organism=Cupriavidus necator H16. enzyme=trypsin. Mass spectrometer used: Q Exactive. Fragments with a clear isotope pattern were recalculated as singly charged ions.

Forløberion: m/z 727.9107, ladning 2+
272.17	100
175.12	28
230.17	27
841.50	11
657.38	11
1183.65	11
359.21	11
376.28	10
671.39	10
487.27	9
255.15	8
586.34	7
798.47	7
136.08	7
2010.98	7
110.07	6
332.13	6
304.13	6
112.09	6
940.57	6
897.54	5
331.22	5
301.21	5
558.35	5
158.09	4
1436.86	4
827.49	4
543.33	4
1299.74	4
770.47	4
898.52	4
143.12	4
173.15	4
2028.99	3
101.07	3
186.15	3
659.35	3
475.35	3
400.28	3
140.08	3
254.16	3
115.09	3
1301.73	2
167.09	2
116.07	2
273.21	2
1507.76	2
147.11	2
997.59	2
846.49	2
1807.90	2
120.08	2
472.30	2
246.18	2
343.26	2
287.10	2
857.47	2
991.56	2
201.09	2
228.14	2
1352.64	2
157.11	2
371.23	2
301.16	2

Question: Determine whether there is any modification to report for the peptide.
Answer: Yes, namely a TMT 6/10/11-plex tag on the N-terminus.

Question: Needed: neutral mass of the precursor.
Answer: The neutral mass is 1453.807 Da, from (m/z − 1.00728) × 2.

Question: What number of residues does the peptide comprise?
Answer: Number of residues: 12.

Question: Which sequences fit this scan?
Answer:
#1 [+229.1629]-EQVAALVGADPR (high)

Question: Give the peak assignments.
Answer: immonium Q 101.07; immonium R-NH3 112.09; y1-H2O+ 157.11; y1-NH3+ 158.09; y1+ 175.12; int(QV) 228.14; cleaved tag 230.17; y2-H2O+ 254.16; y2-NH3+ 255.15; y2+ 272.17; a1+ 331.22; b1+ 359.21; b2+ 487.27; a3+ 558.35; b3+ 586.34; b4+ 657.38; b6+ 841.50; b7+ 940.57; b8+ 997.59; b10+ 1183.65

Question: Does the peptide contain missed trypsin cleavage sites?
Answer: Missed cleavages: none.

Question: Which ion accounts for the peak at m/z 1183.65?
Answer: mz=1183.65; ion=b10+; description=the first 10 residues (EQVAALVGAD), charge 1+